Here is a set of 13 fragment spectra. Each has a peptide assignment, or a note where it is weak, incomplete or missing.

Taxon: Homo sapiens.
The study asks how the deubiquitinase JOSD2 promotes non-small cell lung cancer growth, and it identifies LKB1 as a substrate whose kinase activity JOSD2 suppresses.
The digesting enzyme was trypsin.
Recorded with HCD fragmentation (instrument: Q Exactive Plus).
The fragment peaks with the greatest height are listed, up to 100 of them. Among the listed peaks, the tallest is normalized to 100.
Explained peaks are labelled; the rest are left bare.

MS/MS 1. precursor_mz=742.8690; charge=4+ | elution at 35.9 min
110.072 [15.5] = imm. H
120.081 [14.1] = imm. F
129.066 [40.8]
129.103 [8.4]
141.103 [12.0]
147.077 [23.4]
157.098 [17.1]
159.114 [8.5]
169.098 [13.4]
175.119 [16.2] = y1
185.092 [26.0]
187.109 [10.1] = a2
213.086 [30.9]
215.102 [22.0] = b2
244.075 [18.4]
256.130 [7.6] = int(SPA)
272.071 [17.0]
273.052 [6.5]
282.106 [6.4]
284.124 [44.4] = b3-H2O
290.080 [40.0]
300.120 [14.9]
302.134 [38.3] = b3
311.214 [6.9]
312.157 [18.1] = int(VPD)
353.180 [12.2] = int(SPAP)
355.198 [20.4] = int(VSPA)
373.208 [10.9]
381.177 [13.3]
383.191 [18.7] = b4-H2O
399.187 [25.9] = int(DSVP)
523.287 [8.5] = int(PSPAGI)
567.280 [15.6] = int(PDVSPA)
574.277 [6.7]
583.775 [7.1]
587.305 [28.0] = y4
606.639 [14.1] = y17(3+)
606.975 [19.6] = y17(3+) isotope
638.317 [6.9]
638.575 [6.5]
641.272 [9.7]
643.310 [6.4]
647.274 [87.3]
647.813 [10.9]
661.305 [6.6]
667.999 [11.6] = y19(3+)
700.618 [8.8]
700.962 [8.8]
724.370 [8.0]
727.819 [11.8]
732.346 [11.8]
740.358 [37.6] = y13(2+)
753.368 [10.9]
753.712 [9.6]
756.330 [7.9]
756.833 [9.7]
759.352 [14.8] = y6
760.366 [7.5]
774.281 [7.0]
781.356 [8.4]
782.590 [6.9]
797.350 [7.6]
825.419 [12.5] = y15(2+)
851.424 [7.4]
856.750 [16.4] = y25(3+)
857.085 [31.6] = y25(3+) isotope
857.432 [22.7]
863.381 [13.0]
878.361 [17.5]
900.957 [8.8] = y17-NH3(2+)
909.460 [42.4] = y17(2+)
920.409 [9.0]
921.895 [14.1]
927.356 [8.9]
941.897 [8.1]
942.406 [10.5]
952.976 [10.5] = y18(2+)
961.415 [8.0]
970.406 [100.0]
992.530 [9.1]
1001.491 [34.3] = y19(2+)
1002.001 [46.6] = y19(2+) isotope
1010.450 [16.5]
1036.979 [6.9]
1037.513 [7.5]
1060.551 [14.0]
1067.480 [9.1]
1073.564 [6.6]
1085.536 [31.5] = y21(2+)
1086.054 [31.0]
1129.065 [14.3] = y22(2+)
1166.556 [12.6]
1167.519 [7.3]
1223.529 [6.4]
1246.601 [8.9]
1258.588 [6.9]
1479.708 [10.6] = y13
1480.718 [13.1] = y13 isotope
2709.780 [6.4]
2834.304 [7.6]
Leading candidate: VDSVPDVSPAPSPAGIPHGSQTIGN(+0.98)HFQR (0.85)
Modified residues: deamidation on N25 | Explained intensity: 42% | Bond coverage: 13 of 28 | Observed mass: 2967.447 Da

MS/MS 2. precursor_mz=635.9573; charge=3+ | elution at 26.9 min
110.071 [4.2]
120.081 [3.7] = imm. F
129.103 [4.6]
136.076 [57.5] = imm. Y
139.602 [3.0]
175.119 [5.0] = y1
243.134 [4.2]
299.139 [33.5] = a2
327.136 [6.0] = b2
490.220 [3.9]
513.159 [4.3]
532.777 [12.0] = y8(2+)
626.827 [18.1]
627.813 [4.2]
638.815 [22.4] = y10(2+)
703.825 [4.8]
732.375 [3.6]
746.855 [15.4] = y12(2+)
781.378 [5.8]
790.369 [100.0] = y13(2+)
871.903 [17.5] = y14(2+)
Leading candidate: YYSSEPN(+0.98)NLREEFTR (0.85)
Modified residues: deamidation on N7 | Explained intensity: 82% | Bond coverage: 6 of 14 | Observed mass: 1904.850 Da

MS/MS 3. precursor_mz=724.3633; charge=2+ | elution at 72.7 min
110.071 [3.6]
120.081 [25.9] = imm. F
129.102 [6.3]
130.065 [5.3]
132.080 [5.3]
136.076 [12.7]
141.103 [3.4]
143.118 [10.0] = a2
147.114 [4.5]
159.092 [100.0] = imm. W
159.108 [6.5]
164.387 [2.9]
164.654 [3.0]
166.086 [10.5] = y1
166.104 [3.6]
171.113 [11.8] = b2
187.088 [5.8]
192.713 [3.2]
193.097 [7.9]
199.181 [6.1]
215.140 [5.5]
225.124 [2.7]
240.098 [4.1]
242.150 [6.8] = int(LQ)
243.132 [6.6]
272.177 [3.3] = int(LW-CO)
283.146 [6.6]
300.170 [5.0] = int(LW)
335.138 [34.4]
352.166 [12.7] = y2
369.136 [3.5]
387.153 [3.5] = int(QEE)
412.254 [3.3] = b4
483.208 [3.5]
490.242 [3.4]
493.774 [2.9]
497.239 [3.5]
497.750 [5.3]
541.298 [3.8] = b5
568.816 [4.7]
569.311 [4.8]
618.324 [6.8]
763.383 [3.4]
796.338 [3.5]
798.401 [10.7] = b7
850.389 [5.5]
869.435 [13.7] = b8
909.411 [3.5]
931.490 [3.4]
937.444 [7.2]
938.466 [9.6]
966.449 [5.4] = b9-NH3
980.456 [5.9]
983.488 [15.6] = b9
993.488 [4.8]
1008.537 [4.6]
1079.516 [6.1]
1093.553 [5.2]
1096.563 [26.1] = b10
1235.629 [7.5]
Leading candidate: AVLQEEQANLWF (0.99)
Modified residues: none | Explained intensity: 52% | Bond coverage: 8 of 11 | Observed mass: 1446.712 Da

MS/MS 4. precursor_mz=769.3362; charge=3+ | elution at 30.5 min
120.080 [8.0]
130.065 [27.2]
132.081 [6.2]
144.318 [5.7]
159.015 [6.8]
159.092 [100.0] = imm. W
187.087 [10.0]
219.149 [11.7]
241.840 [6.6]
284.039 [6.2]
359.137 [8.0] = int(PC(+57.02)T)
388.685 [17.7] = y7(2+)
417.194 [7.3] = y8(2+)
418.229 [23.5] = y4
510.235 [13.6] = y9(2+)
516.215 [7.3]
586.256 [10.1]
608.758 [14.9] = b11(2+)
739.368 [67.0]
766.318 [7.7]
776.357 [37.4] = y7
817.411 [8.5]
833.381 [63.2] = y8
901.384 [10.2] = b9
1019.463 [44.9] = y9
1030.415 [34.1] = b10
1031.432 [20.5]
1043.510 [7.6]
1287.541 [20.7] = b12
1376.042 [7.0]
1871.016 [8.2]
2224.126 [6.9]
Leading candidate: KGGPGSE(+57.02)C(+57.02)AEWAWGPC(+57.02)TPSSK (0.15) or K(+57.02)GGPGSEC(+57.02)AEWAWGPC(+57.02)TPSSK (0.10) or (+57.02)-KGGPGSEC(+57.02)AEWAWGPC(+57.02)TPSSK (0.05)
Same sequence; the site is what is uncertain.
Observed mass: 2304.987 Da

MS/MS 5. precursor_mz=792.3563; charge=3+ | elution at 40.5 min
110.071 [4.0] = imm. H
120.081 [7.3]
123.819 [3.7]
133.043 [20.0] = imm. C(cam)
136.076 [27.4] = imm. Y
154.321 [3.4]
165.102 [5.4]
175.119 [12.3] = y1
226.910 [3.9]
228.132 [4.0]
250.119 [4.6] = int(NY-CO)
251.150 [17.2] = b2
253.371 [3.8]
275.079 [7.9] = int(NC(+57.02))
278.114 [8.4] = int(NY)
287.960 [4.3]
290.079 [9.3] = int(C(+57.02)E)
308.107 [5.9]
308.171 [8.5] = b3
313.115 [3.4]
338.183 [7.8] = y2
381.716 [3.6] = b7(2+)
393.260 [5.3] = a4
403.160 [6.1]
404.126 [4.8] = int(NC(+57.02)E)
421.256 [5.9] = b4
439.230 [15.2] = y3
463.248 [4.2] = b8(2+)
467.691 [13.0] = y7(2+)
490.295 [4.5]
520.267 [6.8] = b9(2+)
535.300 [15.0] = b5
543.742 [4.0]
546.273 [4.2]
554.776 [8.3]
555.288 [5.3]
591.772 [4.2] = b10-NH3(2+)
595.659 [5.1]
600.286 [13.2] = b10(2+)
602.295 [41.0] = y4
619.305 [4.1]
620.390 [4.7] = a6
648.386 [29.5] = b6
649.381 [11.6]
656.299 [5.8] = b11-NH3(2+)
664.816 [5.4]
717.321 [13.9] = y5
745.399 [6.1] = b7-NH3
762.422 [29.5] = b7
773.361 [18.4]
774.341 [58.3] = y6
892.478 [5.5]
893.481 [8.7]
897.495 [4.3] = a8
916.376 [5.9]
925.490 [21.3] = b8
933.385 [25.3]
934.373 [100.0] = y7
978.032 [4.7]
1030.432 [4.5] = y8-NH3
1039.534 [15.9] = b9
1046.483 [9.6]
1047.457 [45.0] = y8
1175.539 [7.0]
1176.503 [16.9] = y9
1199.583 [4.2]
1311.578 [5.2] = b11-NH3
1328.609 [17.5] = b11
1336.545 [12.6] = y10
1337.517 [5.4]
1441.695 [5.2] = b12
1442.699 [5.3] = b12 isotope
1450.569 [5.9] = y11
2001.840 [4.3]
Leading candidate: LHGLNINYNC(+57.02)EIC(+57.02)GN(+0.98)YTYR (0.99)
Modified residues: carbamidomethylation on C10, carbamidomethylation on C13 and deamidation on N15 | Explained intensity: 77% | Bond coverage: 17 of 18 | Observed mass: 2374.047 Da

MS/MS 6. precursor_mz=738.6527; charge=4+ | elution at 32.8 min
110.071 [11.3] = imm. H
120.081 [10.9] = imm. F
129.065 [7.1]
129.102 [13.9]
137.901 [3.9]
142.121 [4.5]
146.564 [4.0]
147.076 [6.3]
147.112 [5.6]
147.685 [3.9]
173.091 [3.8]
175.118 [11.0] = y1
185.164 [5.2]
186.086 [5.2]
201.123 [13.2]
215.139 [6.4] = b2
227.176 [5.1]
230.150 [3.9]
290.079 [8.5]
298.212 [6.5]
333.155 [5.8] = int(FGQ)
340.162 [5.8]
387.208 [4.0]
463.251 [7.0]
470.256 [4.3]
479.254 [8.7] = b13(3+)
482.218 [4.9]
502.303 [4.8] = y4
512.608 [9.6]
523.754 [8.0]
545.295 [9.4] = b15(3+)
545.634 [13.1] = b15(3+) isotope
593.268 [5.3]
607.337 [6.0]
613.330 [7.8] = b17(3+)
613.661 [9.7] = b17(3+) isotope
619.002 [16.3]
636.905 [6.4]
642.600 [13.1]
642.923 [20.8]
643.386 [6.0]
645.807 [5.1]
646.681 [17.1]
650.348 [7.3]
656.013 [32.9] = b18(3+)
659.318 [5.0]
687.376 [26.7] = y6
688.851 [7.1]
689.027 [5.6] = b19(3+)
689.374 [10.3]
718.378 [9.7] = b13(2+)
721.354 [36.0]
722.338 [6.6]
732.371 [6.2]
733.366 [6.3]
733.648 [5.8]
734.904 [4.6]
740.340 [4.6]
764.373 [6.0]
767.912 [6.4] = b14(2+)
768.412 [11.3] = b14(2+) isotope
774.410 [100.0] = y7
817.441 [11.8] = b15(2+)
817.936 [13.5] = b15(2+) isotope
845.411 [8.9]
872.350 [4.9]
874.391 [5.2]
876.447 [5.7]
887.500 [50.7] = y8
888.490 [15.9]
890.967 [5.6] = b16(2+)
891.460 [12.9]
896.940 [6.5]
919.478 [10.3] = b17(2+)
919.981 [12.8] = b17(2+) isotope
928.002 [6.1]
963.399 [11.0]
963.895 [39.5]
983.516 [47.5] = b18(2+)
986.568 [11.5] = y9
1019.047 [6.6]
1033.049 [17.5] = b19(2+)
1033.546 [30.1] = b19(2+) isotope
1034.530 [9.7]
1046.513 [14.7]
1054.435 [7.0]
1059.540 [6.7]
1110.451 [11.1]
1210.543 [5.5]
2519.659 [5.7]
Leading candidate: ITTKPTPHLDGHHVVFGQVISGQEVVR (0.90)
Modified residues: none | Explained intensity: 49% | Bond coverage: 12 of 26 | Observed mass: 2950.582 Da

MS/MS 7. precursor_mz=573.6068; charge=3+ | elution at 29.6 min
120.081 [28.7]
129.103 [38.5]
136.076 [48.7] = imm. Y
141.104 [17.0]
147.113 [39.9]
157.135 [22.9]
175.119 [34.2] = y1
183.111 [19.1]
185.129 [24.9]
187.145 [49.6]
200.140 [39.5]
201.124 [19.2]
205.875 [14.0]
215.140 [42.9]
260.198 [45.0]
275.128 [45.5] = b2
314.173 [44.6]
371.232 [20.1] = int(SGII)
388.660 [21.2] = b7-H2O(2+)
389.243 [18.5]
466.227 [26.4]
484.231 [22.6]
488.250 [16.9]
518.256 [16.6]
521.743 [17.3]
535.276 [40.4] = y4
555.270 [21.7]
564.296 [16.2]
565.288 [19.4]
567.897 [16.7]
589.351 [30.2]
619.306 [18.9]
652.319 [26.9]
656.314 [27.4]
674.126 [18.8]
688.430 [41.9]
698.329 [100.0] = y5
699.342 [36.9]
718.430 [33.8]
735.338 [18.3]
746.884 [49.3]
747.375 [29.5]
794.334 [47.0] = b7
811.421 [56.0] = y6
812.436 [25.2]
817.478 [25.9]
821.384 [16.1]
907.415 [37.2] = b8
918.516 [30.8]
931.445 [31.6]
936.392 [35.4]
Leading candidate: HHPYDSGIIYC(+57.02)LSR selected as M+1 (0.90)
Modified residues: carbamidomethylation on C11 | Explained intensity: 28% | Bond coverage: 6 of 13 | Observed mass: 1717.799 Da (M+1 peak)

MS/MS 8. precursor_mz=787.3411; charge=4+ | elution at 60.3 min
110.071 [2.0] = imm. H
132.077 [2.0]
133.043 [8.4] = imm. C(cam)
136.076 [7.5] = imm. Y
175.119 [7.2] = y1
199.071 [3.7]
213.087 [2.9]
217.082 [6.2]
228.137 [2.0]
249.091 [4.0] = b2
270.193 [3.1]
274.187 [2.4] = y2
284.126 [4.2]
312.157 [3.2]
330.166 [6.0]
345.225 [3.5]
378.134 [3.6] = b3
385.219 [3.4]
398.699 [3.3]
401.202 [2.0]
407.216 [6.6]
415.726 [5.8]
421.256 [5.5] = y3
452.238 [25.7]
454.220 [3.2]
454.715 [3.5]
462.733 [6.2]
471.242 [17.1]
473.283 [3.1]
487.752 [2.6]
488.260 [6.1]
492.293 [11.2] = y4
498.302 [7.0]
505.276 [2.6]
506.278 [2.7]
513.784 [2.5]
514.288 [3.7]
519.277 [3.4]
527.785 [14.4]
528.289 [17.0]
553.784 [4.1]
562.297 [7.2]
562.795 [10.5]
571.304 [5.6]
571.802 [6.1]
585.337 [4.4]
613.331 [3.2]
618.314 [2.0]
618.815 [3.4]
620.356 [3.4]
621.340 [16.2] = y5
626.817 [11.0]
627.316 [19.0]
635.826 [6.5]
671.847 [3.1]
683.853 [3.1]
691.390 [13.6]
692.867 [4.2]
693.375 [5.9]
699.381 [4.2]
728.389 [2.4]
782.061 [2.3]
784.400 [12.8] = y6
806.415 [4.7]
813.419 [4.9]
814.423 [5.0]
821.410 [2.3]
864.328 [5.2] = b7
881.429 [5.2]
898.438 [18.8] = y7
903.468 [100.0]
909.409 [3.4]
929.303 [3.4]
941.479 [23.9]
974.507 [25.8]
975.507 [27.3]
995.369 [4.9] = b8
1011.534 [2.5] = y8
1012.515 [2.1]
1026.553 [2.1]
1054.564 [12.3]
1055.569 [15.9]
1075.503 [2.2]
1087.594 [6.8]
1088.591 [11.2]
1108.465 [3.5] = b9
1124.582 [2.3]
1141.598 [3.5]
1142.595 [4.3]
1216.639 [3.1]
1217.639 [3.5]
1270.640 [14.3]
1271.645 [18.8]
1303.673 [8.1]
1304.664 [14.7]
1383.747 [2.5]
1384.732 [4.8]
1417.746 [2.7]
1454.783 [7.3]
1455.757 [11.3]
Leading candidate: M(+15.99)TEEEVEMLVAGHEDSN(+0.98)GC(+57.02)INYEAFVR (0.85) or M(+15.99)TEEEVEMLVAGHEDSNGC(+57.02)INYEAFVR selected as M+1 (0.05)
The extra dalton could be deamidation or an isotope peak.
Modified residues: oxidation on M1, deamidation on N17 and carbamidomethylation on C19 | Explained intensity: 15% | Bond coverage: 13 of 26 | Observed mass: 3145.335 Da

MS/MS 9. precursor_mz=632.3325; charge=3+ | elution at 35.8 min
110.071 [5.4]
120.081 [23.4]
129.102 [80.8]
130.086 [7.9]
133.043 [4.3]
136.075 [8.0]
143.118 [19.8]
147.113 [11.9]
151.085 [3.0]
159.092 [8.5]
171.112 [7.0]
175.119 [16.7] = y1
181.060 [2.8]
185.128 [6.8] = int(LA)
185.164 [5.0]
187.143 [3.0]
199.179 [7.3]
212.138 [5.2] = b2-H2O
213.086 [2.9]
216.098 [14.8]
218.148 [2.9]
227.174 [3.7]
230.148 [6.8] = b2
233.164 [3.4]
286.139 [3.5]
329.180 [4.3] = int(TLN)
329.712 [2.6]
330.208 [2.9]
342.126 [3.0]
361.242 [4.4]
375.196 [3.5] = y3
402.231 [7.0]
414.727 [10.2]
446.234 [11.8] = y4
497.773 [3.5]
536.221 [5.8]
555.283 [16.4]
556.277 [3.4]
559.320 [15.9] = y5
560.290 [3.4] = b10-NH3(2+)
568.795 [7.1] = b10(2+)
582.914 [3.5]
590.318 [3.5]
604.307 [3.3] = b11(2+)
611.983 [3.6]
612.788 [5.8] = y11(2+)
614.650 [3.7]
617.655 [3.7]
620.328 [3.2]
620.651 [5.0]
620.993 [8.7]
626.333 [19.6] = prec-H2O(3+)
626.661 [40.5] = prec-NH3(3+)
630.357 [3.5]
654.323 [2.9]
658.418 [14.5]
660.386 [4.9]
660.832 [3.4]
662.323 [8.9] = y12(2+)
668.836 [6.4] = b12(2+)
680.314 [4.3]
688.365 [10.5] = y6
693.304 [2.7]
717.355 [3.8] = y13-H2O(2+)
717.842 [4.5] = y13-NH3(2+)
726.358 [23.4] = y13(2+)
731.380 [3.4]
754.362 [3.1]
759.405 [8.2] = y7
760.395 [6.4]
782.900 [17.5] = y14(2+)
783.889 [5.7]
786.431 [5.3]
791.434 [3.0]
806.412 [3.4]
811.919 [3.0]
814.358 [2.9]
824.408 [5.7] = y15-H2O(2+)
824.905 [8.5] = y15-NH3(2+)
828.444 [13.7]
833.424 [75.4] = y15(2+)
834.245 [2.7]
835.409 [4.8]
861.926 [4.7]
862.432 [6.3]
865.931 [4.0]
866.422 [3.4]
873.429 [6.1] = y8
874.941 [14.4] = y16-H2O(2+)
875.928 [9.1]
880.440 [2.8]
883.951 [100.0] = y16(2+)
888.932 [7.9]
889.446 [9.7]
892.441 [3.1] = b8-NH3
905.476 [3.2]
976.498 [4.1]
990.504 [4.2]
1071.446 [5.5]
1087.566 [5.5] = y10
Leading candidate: KTTLQVDTLNAELAAER with a sodium ion in place of a proton (+21.982 Da); the site is not settled (0.90)
Observed mass: 1893.976 Da

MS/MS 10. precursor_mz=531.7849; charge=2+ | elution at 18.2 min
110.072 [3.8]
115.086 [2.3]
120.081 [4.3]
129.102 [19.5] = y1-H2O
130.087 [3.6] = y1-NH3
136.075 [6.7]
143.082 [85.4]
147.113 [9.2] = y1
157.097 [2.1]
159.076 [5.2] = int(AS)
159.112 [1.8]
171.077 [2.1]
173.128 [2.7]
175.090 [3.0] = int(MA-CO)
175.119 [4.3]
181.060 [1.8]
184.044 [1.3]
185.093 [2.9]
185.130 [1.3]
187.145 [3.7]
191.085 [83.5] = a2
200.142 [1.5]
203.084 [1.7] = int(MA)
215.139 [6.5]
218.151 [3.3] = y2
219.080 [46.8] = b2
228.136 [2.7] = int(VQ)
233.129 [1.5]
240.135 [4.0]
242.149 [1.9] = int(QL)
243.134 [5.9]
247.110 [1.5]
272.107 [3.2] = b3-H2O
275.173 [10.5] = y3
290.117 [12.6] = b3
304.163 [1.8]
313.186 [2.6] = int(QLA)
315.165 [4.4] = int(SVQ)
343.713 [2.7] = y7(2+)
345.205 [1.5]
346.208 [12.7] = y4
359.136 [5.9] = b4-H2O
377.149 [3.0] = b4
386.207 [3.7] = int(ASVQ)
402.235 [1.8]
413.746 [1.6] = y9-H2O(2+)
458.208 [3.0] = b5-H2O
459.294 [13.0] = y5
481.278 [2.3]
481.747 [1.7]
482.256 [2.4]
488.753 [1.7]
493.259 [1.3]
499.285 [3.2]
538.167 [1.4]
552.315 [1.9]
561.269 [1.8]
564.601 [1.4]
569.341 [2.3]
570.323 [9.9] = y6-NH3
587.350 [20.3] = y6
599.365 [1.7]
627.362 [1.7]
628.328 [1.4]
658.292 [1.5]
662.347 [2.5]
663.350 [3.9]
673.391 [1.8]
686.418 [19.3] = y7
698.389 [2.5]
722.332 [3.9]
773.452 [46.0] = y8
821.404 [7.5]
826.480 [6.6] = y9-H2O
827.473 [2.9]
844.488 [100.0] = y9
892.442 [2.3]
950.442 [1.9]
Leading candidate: SMASVQLAGAK (0.99)
Modified residues: none | Explained intensity: 69% | Bond coverage: 9 of 10 | Observed mass: 1061.555 Da

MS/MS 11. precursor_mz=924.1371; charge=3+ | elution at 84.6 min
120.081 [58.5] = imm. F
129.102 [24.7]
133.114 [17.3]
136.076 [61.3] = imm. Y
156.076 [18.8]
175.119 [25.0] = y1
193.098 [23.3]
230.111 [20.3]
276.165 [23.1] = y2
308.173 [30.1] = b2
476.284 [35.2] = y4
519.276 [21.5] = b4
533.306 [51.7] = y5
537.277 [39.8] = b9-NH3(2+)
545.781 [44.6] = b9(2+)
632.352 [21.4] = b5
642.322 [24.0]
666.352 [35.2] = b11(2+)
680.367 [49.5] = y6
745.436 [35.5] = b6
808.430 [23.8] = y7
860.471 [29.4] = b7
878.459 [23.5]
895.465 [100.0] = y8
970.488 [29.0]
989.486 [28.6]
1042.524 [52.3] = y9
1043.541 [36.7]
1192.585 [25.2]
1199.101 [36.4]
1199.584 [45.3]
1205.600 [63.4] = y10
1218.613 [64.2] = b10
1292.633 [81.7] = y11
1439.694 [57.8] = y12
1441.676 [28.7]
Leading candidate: H(+57.02)LPNLLDETQIFSYFSQFGTVTR (0.45) or (+57.02)-HLPNLLDETQIFSYFSQFGTVTR (0.25)
Same sequence; the site is what is uncertain.
Observed mass: 2769.389 Da

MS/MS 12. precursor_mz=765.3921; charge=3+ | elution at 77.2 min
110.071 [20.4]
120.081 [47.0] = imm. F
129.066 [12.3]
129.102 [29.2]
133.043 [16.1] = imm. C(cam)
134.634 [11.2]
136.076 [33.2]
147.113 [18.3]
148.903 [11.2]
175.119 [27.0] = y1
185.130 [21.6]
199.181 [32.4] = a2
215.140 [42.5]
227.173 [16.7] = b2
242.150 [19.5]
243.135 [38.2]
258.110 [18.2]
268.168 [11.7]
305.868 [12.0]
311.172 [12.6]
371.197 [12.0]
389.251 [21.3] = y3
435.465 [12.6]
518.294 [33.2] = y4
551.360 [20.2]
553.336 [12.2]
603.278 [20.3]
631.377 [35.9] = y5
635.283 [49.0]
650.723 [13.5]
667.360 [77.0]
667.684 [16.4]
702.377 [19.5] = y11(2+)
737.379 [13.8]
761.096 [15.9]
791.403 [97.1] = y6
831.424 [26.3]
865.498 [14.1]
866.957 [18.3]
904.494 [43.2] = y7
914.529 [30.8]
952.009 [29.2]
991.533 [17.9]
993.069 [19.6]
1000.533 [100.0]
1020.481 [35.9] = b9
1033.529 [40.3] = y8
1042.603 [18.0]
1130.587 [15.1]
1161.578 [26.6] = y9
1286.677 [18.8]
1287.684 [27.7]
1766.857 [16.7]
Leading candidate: LLFGTTEEEIQEIC(+57.02)IETLR (0.99)
Modified residues: carbamidomethylation on C14 | Explained intensity: 35% | Bond coverage: 11 of 18 | Observed mass: 2293.154 Da

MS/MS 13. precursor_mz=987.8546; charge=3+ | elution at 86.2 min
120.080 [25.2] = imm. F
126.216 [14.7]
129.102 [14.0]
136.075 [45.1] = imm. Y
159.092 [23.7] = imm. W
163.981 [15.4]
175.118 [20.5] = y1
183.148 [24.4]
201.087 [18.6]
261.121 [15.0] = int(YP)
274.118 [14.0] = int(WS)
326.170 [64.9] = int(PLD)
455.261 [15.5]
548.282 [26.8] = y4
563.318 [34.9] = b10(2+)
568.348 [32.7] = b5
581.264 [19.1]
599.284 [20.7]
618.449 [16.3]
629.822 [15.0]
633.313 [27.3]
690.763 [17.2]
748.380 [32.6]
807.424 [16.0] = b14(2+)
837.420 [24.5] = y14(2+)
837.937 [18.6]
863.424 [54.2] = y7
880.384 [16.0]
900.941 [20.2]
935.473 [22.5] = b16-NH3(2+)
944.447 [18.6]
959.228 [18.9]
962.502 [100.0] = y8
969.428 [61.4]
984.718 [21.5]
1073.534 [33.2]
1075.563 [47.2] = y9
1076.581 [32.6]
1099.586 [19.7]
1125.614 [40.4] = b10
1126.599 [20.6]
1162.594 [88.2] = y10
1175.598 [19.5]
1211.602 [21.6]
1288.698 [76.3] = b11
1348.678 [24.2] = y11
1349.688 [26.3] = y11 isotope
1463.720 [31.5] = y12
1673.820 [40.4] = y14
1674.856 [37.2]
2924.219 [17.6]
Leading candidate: (+57.02)-IPTAKPELFAYPLDWSIVDSILMER (0.20) or IPTAK(+57.02)PELFAYPLDWSIVDSILMER (0.10)
Same sequence; the site is what is uncertain.
Observed mass: 2960.542 Da